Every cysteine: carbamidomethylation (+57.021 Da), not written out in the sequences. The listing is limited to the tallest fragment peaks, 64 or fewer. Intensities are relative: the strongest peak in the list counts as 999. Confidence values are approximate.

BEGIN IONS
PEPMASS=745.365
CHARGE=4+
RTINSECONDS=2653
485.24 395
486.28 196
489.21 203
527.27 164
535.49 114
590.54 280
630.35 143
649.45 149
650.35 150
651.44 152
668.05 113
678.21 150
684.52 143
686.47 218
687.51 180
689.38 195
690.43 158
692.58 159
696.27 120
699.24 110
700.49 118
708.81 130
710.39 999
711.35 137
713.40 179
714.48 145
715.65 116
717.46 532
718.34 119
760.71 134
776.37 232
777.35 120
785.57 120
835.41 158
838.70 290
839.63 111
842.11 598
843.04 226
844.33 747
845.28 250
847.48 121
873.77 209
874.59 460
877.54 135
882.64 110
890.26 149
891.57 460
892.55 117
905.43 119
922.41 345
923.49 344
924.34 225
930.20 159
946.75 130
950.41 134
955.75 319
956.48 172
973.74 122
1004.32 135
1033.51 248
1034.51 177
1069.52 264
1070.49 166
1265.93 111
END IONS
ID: IPTHPETEQPKGFGYVQFSNMEDAKK, 0.99
Calculated monoisotopic mass: 2977.4280 Da | Intensity explained: 30% | Protein match: Nuclear localization sequence-binding protein (NSR1, P27476) | Stretches of unproven order: I1-H4, P5-T7, P10-Y15, N20-K26
Assignments:
m/z 835.41: y7
m/z 922.41: y8 +S
m/z 1069.52: y9 +F
m/z 973.74: y17++
m/z 844.33: y22+++
m/z 776.37: b7
m/z 905.43: b8 +E
m/z 1033.51: b9 +Q
m/z 842.11: b15++
m/z 891.57: b16++ +V
m/z 955.75: b17++ +Q
m/z 882.64: b16-H2O++
m/z 777.35: b7 isotope
m/z 1034.51: b9 isotope
m/z 1070.49: y9 isotope

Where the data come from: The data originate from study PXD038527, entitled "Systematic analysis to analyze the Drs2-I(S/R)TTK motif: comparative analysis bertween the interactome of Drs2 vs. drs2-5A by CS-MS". Species of origin: Saccharomyces cerevisiae. The sample: material: cells; treatment: DSSO crosslinking 2.5 mM; extract: GFP-Trap pull-down. Peptides were generated by digestion with trypsin. Fragmentation by CID; spectra measured on LTQ Orbitrap Velos. Fragments were measured at unit resolution, so match them within 0.5 m/z.